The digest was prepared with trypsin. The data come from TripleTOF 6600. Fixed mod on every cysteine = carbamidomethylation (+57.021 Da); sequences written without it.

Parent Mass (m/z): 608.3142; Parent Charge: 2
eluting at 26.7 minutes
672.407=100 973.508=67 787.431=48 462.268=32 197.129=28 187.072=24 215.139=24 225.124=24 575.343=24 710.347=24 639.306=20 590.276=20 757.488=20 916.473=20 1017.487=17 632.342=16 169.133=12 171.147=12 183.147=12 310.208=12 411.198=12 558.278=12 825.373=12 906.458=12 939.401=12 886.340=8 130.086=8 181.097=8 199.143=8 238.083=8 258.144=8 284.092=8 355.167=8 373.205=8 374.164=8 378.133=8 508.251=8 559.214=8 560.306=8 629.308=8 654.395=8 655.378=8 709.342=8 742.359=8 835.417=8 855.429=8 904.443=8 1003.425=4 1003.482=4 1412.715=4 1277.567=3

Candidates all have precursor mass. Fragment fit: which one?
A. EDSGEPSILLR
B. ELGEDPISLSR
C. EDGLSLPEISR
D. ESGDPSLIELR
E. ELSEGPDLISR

Option: B; peptide: ELGEDPISLSR. How many b and y ions match? 0 for A, 6 for B, 0 for C, 0 for D and 1 for E.

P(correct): 0.99
Ion assignments: 187.07: int GE | 215.14: a2 | 225.12: b2-H2O | 462.27: y4 | 575.34: y5 | 654.40: y6-H2O | 655.38: y6-NH3 | 672.41: y6 | 787.43: y7 | 916.47: y8 | 973.51: y9